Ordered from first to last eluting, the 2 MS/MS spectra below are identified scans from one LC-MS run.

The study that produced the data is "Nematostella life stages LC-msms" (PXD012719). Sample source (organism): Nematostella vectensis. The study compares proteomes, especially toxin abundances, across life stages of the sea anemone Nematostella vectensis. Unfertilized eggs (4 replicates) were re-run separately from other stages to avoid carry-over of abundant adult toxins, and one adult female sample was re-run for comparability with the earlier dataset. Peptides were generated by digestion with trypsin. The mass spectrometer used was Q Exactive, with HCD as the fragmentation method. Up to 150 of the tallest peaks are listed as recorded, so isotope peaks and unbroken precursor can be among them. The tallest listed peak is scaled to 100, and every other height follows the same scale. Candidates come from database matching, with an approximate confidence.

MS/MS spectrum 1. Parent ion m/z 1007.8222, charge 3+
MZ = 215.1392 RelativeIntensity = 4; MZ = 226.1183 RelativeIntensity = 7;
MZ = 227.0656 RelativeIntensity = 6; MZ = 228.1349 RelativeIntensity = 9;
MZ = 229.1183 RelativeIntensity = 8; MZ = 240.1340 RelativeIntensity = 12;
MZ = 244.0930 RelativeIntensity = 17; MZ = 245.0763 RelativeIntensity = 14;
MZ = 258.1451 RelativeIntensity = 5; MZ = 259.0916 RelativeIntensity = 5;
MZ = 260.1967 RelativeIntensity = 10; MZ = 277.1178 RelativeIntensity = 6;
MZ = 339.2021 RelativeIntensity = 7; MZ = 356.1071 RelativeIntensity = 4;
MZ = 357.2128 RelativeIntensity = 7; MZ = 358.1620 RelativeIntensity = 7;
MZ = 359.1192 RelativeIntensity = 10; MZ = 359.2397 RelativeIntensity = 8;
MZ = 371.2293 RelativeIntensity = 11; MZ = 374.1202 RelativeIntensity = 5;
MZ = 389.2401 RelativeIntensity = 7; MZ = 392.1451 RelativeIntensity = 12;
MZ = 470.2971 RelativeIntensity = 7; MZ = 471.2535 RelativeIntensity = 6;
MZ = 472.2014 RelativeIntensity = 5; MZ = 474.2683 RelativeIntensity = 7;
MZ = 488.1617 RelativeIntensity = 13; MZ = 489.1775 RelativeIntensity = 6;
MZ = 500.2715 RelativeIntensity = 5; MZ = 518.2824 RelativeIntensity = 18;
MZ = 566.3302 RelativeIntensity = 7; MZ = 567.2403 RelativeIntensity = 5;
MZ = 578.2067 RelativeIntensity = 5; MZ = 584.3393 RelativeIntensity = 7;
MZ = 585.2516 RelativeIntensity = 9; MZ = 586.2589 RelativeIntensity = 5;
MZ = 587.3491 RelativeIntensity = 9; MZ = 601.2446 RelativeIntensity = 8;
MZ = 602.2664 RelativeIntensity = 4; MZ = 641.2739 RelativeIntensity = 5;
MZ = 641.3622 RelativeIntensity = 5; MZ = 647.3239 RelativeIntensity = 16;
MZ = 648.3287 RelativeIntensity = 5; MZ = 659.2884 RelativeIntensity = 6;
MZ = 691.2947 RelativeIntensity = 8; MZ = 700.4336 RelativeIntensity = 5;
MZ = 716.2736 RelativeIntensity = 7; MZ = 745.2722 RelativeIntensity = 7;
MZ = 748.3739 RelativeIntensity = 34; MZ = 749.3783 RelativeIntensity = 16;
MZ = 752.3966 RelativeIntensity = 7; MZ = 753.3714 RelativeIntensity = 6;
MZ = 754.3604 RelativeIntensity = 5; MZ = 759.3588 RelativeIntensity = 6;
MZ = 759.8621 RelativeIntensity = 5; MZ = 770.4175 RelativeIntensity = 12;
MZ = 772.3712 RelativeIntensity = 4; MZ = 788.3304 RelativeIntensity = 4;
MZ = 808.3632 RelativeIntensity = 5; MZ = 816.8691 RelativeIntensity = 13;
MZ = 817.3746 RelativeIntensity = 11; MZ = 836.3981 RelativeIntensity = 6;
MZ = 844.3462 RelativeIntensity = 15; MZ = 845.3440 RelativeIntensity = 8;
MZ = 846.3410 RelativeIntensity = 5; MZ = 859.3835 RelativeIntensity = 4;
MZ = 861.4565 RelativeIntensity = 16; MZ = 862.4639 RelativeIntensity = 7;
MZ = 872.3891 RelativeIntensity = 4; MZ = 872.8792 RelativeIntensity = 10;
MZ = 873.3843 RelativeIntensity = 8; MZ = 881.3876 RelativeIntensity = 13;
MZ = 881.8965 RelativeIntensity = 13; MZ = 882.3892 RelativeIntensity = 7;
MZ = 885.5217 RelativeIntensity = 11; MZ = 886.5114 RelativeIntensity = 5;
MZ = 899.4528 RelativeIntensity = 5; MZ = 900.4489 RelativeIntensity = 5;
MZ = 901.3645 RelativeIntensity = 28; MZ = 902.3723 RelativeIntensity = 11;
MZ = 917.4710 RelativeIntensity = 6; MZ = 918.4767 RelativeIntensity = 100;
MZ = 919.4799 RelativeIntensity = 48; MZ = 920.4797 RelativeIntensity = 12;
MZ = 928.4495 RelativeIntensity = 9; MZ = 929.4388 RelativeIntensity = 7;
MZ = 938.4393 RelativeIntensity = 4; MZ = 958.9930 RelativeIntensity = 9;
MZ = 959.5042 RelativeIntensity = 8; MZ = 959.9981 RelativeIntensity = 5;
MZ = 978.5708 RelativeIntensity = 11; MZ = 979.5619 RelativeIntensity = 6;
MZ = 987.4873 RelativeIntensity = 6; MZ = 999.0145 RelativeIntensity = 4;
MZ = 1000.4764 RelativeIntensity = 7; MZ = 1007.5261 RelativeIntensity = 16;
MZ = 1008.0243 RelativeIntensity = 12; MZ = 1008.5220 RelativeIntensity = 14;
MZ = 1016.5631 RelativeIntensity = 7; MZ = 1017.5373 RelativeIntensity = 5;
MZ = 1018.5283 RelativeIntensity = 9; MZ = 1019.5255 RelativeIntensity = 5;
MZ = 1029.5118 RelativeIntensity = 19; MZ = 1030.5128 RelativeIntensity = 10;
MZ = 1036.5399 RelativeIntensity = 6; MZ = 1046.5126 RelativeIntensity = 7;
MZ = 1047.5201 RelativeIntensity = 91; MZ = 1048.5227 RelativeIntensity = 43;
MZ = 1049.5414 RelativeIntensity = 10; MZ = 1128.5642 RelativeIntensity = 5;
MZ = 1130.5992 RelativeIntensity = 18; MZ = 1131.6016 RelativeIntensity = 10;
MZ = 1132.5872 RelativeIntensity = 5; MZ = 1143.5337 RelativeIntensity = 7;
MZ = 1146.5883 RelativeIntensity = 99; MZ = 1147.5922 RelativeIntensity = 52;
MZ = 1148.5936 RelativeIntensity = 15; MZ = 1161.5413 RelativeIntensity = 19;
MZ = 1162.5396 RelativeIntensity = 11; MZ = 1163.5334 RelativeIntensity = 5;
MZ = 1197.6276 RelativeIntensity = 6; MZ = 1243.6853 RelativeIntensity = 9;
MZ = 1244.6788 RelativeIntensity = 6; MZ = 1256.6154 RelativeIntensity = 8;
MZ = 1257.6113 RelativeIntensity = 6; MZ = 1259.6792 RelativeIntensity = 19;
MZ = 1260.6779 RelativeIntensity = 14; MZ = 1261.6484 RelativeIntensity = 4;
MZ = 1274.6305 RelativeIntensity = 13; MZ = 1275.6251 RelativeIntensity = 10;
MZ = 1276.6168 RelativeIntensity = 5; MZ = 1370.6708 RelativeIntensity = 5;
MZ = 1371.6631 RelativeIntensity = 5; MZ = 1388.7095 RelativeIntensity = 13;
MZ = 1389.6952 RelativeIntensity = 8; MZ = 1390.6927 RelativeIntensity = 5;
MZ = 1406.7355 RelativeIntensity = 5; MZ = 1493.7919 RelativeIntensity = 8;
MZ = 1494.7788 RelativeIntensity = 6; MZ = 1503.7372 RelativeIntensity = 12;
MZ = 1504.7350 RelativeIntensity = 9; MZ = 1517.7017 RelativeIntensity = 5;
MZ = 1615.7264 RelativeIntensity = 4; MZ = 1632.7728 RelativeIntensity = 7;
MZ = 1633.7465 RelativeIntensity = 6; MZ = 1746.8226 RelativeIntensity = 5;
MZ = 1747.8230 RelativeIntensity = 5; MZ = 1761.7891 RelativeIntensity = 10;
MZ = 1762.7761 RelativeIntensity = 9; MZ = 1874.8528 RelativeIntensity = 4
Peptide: EKVNLGEFEDINEDEIVEGLTEEELK at M+1, 99%
Modified residues: none
Matched intensity: 69%
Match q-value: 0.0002
Taxon: Nematostella vectensis
Order not fixed by the main ion series: E1-K2, E7-F8, L25-K26
Peak labels: 215.14: int. LT, 227.07: int. ED-18, 228.13: int. NL, 229.12: int. DI, 240.13: b2-18, 244.09: int. NE, 245.08: int. ED, 258.15: b2, 259.09: int. EE, 260.20: y2, 277.12: int. EF, 339.20: b3-18, 356.11: int. EDE-18, 357.21: b3, 358.16: int. EDI, 359.12: int. NED, 371.23: y3-18, 374.12: int. EDE, 389.24: y3, 392.15: int. FED, 471.25: b4, 472.20: int. EDIN, 488.16: int. NEDE, 500.27: y4-18, 518.28: y4, 566.33: b5-18, 584.34: b5, 641.36: b6, 647.32: y5, 648.33: y5 isotope, 748.37: y6, 749.38: y6 isotope, 752.40: b7-18, 753.37: b7-17, 759.36: b13^2+, 759.86: b13^2+ isotope, 808.36: b14-17^2+, 816.87: b14^2+, 817.37: b14^2+ isotope, 861.46: y7, 862.46: y7 isotope, 872.39: b15-18^2+, 872.88: b15-17^2+, 873.38: b15-17^2+ isotope, 881.39: b15^2+, 881.90: b15^2+ isotope, 899.45: b8-18, 900.45: b8-17, 917.47: b8, 918.48: y8, 919.48: y8 isotope, 920.48: y8 2nd isotope, 1029.51: y9-18, 1030.51: y9-18 isotope, 1046.51: b9, 1047.52: y9, 1048.52: y9 isotope, 1128.56: y10-18, 1143.53: b10-18, 1146.59: y10, 1147.59: y10 isotope, 1148.59: y10 2nd isotope, 1161.54: b10, 1162.54: b10 isotope, 1163.53: b10 2nd isotope, 1256.62: b11-18, 1257.61: b11-18 isotope, 1259.68: y11, 1260.68: y11 isotope, 1274.63: b11, 1275.63: b11 isotope, 1370.67: b12-18, 1371.66: b12-18 isotope, 1388.71: y12, 1503.74: y13, 1504.74: y13 isotope, 1517.70: b13, 1615.73: b14-17, 1632.77: y14, 1746.82: y15, 1747.82: y15 isotope, 1761.79: b15, 1874.85: b16

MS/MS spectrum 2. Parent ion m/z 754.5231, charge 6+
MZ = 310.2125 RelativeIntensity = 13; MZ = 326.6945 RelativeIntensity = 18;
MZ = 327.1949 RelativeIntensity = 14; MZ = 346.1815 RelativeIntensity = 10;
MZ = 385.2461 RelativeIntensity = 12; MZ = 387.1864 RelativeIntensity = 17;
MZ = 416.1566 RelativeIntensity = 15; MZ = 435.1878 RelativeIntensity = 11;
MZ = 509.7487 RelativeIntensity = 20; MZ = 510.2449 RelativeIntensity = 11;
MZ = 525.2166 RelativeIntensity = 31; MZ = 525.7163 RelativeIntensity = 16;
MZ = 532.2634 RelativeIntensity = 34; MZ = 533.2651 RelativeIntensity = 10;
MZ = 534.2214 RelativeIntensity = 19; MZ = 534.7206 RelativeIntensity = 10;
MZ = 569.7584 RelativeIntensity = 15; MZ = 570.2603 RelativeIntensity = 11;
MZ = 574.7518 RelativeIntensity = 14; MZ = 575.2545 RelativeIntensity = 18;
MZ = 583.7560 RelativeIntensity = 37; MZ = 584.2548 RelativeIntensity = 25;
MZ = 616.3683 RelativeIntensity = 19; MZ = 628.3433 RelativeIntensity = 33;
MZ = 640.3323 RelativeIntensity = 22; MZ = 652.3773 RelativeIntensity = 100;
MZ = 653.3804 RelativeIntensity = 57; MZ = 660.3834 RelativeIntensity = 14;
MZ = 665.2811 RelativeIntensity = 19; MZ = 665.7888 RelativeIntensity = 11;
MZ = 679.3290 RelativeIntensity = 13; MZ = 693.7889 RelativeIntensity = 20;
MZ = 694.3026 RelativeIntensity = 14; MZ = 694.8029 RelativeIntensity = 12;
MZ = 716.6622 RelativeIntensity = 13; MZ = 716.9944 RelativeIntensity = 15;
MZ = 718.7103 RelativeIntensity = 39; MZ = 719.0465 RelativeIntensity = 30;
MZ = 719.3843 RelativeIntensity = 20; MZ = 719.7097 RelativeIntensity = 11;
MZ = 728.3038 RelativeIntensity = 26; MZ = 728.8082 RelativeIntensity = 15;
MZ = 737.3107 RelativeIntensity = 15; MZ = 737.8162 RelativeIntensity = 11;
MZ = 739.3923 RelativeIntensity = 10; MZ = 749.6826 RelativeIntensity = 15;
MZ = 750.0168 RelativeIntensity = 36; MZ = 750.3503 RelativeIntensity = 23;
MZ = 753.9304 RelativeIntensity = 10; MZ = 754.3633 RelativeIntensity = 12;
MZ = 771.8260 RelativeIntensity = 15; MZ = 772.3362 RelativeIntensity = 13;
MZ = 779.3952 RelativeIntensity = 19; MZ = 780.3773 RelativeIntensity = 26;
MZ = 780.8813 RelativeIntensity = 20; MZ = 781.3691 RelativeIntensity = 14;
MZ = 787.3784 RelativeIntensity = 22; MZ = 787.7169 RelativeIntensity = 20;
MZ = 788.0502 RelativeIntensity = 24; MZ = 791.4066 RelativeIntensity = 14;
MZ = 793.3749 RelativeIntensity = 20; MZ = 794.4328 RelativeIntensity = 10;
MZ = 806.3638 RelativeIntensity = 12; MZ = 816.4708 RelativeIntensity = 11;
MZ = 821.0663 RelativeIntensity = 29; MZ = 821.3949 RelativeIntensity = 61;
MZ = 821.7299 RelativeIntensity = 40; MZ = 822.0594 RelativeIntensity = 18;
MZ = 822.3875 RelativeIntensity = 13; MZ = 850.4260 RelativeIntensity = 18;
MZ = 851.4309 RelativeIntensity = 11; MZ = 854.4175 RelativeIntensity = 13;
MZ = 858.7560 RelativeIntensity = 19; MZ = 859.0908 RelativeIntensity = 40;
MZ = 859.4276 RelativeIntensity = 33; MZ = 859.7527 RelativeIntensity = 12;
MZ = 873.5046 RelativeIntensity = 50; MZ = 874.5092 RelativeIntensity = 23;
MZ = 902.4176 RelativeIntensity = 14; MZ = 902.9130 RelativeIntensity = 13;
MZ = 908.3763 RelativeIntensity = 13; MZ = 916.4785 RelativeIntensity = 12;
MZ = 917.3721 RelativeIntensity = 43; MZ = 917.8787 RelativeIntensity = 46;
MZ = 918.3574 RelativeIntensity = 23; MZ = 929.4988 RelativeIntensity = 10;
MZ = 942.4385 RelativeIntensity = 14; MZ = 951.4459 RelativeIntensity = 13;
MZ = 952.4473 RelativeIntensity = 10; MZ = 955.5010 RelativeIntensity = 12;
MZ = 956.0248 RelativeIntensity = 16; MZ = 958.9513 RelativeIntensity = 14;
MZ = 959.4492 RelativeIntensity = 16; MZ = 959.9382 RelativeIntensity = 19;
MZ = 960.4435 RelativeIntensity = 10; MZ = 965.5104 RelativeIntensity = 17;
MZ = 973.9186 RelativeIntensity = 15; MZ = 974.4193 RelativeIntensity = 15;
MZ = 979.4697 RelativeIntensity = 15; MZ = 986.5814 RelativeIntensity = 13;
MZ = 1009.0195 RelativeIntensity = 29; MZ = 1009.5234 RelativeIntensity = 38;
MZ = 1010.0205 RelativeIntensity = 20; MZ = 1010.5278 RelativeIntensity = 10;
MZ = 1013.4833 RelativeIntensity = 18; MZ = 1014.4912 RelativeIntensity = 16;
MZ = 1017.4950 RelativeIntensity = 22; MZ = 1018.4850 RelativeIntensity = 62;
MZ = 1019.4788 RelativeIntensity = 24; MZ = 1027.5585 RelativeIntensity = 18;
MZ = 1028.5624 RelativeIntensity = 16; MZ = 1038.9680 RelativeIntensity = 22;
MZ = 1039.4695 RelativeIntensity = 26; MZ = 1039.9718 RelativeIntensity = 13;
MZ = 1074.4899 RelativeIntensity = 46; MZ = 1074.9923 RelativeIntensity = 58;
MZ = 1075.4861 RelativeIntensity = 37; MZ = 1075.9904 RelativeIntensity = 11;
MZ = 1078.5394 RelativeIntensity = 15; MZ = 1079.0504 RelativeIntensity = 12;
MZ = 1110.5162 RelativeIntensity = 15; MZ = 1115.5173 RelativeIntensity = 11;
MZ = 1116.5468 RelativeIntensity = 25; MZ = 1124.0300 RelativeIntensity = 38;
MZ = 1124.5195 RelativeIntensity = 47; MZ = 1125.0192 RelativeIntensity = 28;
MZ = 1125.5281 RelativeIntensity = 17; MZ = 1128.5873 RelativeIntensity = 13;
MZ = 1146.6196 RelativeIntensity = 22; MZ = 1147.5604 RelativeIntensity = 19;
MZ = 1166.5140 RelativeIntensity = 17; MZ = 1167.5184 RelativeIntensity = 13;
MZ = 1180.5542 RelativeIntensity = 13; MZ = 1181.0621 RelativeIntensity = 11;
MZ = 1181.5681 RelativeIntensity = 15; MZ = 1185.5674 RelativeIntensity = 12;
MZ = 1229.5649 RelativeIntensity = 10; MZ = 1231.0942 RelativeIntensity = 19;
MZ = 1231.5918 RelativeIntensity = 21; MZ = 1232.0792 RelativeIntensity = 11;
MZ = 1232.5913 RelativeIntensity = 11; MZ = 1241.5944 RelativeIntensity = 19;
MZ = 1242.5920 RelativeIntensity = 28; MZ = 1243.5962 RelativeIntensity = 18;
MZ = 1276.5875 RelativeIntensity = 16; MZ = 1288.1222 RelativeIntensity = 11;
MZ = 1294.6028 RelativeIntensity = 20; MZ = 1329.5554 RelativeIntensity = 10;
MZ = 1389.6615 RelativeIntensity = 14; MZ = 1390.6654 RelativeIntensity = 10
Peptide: DHYPHGVC(+57.02)TVYGSSTDGLITIVAC(+57.02)LEDHKFEPQNFWNGR at M+2, 99%
Modified residues: carbamidomethylation on C8 and carbamidomethylation on C24
Matched intensity: 52%
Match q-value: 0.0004
Order not fixed by the main ion series: D1-Y3, P4-V7, S14-G17, E26-D27, H28-K29, F30-E31, P32-Q33, N37-R39
Peak labels: 346.18: y3, 385.25: int. GLIT, 387.19: int. TDGL, 416.16: b3, 509.75: y8^2+, 525.22: b9-18^2+, 525.72: b9-18^2+ isotope, 532.26: y4, 533.27: y4 isotope, 534.22: b9^2+, 534.72: b9^2+ isotope, 574.75: b10-18^2+, 575.25: b10-18^2+ isotope, 583.76: b10^2+, 584.25: b10^2+ isotope, 665.28: b11^2+, 665.79: b11^2+ isotope, 679.33: y5, 693.79: b12^2+, 716.66: y17^3+, 716.99: y17^3+ isotope, 728.30: b13-18^2+, 728.81: b13-18^2+ isotope, 737.31: b13^2+, 737.82: b13^2+ isotope, 749.68: y18^3+, 750.02: y18^3+ isotope, 750.35: y18^3+ 2nd isotope, 771.83: b14-18^2+, 780.38: y12^2+, 780.88: y12^2+ isotope, 787.38: y19^3+, 787.72: y19^3+ isotope, 788.05: y19^3+ 2nd isotope, 793.37: y6, 806.36: b7, 821.07: y20^3+, 821.39: y20^3+ isotope, 821.73: y20^3+ 2nd isotope, 822.06: y20^3+ 3rd isotope, 858.76: y21^3+, 859.09: y21^3+ isotope, 859.43: y21^3+ 2nd isotope, 902.42: y14^2+, 902.91: y14^2+ isotope, 908.38: b17-18^2+, 917.37: b17^2+, 917.88: b17^2+ isotope, 958.95: y15^2+, 959.45: y15^2+ isotope, 973.92: b18^2+, 974.42: b18^2+ isotope, 1018.49: y8, 1038.97: y16^2+, 1039.47: y16^2+ isotope, 1039.97: y16^2+ 2nd isotope, 1074.49: y17^2+, 1074.99: y17^2+ isotope, 1075.49: y17^2+ 2nd isotope, 1075.99: y17^2+ 3rd isotope, 1115.52: y18-17^2+, 1124.03: y18^2+, 1166.51: b10, 1167.52: b10 isotope, 1180.55: y19^2+, 1181.06: y19^2+ isotope, 1181.57: y19^2+ 2nd isotope, 1185.57: y31^3+, 1231.09: y20^2+, 1231.59: y20^2+ isotope, 1276.59: y10-18, 1294.60: y10, 1329.56: b11